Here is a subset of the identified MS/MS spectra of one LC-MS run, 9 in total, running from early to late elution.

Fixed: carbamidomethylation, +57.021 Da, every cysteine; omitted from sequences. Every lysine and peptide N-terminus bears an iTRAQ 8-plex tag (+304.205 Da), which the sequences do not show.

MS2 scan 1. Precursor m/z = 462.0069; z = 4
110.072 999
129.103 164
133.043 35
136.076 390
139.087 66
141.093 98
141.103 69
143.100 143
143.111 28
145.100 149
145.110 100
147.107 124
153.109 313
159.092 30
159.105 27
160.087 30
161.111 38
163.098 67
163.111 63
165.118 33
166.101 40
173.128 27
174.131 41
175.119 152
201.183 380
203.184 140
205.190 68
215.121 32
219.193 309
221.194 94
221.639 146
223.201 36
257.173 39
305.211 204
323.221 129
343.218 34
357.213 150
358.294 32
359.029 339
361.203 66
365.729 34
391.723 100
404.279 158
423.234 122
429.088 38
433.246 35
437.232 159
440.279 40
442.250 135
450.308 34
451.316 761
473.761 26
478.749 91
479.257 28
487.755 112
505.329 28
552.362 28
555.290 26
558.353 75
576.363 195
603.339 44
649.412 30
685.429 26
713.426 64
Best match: VTAHCTYTGVK (secure)
Backbone bonds with an ion: 7 of 10
Stretches of unproven order: Y7-V10
Ion assignments: immonium H = 110.072 | y1 = 451.316 | immonium Y = 136.076 | tag ion = 305.211 | b3 = 576.363 | b5 2+ = 437.232 | b1 = 404.279 | b4 2+ = 357.213 | b6 2+ = 487.755 | b6-H2O 2+ = 478.749 | b3-H2O = 558.353 | b4 = 713.426 | immonium C(cam) = 133.043 | b2 = 505.329 | a4 = 685.429

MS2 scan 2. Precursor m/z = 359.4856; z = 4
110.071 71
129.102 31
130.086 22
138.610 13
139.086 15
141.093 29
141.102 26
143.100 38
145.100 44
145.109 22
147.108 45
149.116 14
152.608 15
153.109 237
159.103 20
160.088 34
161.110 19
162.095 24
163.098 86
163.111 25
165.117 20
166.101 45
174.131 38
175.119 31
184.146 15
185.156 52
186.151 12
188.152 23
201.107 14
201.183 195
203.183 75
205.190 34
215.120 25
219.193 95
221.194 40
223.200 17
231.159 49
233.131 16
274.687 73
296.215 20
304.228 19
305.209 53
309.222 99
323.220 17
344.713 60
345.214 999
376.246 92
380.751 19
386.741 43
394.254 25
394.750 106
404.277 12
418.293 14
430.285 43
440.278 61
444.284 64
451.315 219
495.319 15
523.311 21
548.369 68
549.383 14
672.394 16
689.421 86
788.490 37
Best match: RIDVVPK (probable)
Backbone bonds with an ion: 5 of 6
Stretches of unproven order: I2-D3
Ion assignments: b3 2+ = 345.214 | y1 = 451.315 | b4 2+ = 394.750 | b3 = 689.421 | y2 2+ = 274.687 | y2 = 548.369 | b5 2+ = 444.284 | tag ion = 305.209 | b1 2+ = 231.159 | b4 = 788.490 | b3-NH3 = 672.394

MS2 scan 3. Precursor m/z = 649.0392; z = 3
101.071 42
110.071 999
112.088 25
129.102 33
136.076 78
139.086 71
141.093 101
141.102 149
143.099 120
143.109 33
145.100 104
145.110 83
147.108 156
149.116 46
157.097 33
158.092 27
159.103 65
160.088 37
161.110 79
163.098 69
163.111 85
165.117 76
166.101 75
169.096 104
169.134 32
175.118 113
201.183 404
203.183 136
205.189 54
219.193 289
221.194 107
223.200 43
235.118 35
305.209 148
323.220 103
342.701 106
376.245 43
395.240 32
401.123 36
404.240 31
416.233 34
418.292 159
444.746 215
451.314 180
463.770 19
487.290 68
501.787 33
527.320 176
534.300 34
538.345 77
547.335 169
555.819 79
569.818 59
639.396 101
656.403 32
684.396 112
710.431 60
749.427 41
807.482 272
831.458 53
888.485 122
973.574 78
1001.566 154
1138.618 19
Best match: LEHFGLHPATSK (secure)
Backbone bonds with an ion: 11 of 11
Stretches of unproven order: none
Ion assignments: immonium H = 110.071 | y5 = 807.482 | b5 2+ = 444.746 | y1 = 451.314 | b2 = 547.335 | b1 = 418.292 | b6 = 1001.566 | internal PA-CO = 141.102 | tag ion = 305.209 | b5 = 888.485 | b3 = 684.396 | b3 2+ = 342.701 | internal PA = 169.096 | y3 = 639.396 | a6 = 973.574 | y2 = 538.345 | y4 = 710.431 | b7 2+ = 569.818 | b4 = 831.458 | internal HP = 235.118 | b4 2+ = 416.233 | y5-H2O 2+ = 395.240 | a3 = 656.403 | y5 2+ = 404.240 | y6-H2O 2+ = 463.770 | b7 = 1138.618

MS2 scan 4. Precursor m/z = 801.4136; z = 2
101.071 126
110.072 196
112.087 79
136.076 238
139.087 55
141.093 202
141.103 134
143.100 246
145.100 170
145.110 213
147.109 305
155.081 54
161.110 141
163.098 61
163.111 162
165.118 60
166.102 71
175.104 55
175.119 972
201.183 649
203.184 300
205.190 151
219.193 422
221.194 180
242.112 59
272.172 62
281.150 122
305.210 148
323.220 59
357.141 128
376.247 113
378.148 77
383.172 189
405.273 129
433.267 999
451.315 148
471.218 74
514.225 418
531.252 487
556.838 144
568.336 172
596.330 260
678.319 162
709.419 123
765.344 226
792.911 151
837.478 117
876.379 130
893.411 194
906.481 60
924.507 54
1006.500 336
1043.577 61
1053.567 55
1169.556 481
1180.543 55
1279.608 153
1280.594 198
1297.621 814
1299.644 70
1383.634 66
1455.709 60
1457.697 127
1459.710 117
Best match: QYLQSFPGSDR (secure)
Backbone bonds with an ion: 7 of 10
Stretches of unproven order: P7-D10
Ion assignments: b1 = 433.267 | y1 = 175.119 | y5 = 531.252 | y10 = 1169.556 | y5-NH3 = 514.225 | y9 = 1006.500 | b2 = 596.330 | immonium Y = 136.076 | y7 = 765.344 | y8 = 893.411 | a2 = 568.336 | y6 = 678.319 | tag ion = 305.210 | y8-NH3 = 876.379 | a1 = 405.273 | internal PGSD = 357.141 | immonium Q = 101.071 | b3 = 709.419 | b4 = 837.478 | immonium R-NH3 = 112.087 | internal PGS = 242.112 | b6-H2O = 1053.567 | b5 = 924.507 | internal PG = 155.081

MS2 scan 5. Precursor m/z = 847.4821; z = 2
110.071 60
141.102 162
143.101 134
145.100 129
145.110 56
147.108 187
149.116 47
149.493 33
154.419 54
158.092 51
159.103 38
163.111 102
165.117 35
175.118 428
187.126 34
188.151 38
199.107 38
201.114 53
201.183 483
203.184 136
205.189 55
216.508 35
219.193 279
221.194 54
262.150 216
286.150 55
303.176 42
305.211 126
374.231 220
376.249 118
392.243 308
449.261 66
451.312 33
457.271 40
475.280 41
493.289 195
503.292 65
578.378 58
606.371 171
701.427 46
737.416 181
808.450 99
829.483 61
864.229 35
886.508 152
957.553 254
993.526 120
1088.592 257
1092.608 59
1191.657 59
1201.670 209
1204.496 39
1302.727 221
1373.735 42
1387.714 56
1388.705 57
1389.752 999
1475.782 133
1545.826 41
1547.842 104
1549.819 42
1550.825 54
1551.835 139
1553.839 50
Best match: STLMAGQVVSLQR (secure)
Backbone bonds with an ion: 11 of 12
Stretches of unproven order: S10-L11
Ion assignments: y1 = 175.118 | b1 = 392.243 | y10 = 1088.592 | y9 = 957.553 | y12 = 1302.727 | y11 = 1201.670 | b2 = 493.289 | b4 = 737.416 | b3 = 606.371 | y8 = 886.508 | tag ion = 305.211 | b7 = 993.526 | b5 = 808.450 | y4 = 503.292 | y7 = 829.483 | b9 = 1191.657 | b8 = 1092.608 | a3 = 578.378 | y2-NH3 = 286.150 | y1-NH3 = 158.092 | y6 = 701.427 | y2 = 303.176 | b2-H2O = 475.280

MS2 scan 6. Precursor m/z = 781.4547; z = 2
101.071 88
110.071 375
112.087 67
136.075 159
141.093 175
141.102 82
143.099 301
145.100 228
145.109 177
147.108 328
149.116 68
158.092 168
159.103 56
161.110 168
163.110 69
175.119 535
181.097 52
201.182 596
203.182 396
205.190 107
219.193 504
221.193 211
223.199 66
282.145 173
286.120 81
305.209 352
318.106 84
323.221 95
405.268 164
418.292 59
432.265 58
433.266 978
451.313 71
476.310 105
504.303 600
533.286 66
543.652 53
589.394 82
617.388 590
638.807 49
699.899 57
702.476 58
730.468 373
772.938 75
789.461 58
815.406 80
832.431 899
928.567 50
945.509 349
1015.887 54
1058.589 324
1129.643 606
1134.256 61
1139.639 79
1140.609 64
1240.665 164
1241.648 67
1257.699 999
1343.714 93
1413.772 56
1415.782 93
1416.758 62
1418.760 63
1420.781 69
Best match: QALLPTTVQMR (probable)
Backbone bonds with an ion: 7 of 10
Stretches of unproven order: P5-T6, V8-M10
Ion assignments: b1 = 433.266 | y7 = 832.431 | y10 = 1129.643 | b2 = 504.303 | b3 = 617.388 | y1 = 175.119 | b4 = 730.468 | tag ion = 305.209 | y8 = 945.509 | y9 = 1058.589 | y1-NH3 = 158.092 | a1 = 405.268 | a2 = 476.310 | immonium Q = 101.071 | a3 = 589.394 | y7-NH3 = 815.406 | precursor-NH3 2+ = 772.938 | immonium R-NH3 = 112.087 | y4 = 533.286 | a4 = 702.476 | b6 = 928.567

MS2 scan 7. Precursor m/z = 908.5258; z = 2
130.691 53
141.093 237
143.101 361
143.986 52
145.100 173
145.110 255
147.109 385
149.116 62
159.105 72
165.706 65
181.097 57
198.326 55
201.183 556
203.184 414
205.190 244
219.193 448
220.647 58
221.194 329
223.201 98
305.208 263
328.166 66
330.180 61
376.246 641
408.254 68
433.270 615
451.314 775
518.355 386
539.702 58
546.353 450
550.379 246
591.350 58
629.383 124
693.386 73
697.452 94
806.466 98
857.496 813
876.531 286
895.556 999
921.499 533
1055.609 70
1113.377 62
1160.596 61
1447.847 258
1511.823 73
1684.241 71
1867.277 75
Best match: AGIM(ox)LDPTFVK (secure)
Backbone bonds with an ion: 9 of 10
Stretches of unproven order: P7-T8
Ion assignments: y5 = 895.556 | b6-CH4SO = 857.496 | y1 = 451.314 | b1 = 376.246 | b2 = 433.270 | b6 = 921.499 | b3 = 546.353 | a3 = 518.355 | y2 = 550.379 | b5 = 806.466 | y3 = 697.452 | b4 = 693.386

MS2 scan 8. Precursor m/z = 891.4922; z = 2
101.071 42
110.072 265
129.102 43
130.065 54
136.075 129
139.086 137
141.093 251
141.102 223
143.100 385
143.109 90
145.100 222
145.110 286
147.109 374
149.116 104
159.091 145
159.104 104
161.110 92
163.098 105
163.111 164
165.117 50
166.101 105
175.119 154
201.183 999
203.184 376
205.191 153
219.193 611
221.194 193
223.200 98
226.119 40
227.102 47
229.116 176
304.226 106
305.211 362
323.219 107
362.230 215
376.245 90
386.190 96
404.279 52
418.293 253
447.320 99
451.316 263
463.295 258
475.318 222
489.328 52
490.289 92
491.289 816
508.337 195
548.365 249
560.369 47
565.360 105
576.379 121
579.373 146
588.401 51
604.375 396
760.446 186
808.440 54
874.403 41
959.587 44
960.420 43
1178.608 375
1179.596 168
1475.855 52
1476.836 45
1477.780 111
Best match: WIPSWNDAGK (probable)
Backbone bonds with an ion: 6 of 9
Stretches of unproven order: P3-W5, N6-D7
Ion assignments: b1 = 491.289 | b2 = 604.375 | y8 = 1178.608 | tag ion = 305.211 | y1 = 451.316 | a1 = 463.295 | y2 = 508.337 | y3 = 579.373 | immonium W = 159.091 | a2 = 576.379 | y5 = 808.440

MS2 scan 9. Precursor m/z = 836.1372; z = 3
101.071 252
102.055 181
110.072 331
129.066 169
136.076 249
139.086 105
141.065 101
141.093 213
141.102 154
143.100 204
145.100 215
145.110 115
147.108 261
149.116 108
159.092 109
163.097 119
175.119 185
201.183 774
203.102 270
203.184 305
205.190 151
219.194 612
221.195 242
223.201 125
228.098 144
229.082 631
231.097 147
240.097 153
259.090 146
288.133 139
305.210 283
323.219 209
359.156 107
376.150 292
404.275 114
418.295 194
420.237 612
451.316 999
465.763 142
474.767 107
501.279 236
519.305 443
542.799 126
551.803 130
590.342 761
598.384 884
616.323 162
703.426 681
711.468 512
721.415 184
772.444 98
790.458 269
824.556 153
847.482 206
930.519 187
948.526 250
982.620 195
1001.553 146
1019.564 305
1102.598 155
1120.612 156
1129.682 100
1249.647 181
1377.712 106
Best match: DVALSGTATEQFGTLLFK (secure)
Backbone bonds with an ion: 16 of 17
Stretches of unproven order: G13-T14
Ion assignments: y1 = 451.316 | y2 = 598.384 | b3 = 590.342 | b4 = 703.426 | b1 = 420.237 | y3 = 711.468 | b2 = 519.305 | b8 = 1019.564 | tag ion = 305.210 | internal TE-CO = 203.102 | b5 = 790.458 | immonium Q = 101.071 | b7 = 948.526 | b6 = 847.482 | y6 = 982.620 | b7-H2O = 930.519 | immonium E = 102.055 | b10 = 1249.647 | b9 = 1120.612 | b9-H2O = 1102.598 | y4 = 824.556 | internal TE = 231.097 | b8-H2O = 1001.553 | internal TEQ = 359.156 | b11 = 1377.712 | y7 = 1129.682 | b5-H2O = 772.444

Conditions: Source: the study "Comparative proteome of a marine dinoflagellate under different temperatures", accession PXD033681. The sample was obtained from Prorocentrum donghaiense. Trizol protein extraction, reduction/alkylation, trypsin digestion, C18 desalting, iTRAQ 8-plex labelling, high-pH reversed-phase fractionation, nano-LC-MS/MS on a Q Exactive. Sample conditions: material: cells; medium: K medium in filtered seawater (30 psu); itraq mix: 19, 22, 25 and 28 °C, two biological replicates each. The proteins had been digested by trypsin. Mass spectrometer Q Exactive, fragmentation HCD.